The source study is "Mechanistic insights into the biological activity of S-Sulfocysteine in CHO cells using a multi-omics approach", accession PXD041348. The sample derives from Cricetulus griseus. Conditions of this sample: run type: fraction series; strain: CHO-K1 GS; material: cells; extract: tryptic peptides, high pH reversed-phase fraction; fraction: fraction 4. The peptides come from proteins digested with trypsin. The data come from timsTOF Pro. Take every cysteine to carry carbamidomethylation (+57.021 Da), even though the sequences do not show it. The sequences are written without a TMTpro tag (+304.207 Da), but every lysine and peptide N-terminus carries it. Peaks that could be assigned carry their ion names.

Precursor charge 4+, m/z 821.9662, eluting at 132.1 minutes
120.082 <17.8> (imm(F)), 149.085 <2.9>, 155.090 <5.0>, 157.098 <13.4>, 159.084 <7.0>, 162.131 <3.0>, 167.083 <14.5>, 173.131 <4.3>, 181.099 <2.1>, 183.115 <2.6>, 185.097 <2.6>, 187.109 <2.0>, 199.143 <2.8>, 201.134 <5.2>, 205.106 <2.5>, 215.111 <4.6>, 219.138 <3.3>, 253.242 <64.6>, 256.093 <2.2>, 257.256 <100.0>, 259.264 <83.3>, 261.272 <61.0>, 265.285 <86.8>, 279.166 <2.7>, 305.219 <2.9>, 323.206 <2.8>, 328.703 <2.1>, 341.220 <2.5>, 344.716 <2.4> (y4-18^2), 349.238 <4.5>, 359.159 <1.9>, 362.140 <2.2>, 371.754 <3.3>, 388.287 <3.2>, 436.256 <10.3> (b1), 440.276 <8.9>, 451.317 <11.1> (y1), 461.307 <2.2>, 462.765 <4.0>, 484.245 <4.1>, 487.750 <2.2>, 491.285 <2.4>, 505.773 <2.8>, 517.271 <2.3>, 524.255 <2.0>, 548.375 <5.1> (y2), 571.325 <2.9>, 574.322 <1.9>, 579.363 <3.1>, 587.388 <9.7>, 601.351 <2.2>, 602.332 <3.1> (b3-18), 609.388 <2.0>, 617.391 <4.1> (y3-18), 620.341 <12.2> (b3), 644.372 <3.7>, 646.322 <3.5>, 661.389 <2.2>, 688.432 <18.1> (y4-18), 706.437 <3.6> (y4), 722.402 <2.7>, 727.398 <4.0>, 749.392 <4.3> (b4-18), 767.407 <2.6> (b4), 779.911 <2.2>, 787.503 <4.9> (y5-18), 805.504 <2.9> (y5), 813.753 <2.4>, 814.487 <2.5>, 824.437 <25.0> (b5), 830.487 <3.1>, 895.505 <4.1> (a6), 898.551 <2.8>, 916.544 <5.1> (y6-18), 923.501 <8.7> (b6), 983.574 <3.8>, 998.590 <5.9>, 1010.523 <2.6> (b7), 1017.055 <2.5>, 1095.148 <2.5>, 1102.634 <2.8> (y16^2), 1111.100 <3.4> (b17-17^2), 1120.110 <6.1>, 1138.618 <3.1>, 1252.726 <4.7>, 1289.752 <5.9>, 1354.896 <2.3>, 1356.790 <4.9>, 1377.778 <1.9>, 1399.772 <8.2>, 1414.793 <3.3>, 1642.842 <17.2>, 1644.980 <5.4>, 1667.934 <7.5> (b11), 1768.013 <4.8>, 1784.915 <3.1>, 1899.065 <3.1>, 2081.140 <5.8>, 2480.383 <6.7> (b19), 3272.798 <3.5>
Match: MPSFGVSAPGKPTVDASLEVASPK
Assignment confidence: 99%
Mods: only the fixed ones; Intensity explained: 20%; Cleavages seen: 12 of 23; Organism: Cricetulus griseus; Stretches of unproven order: P2-S3, P9-K11, P12-E19, A21-S22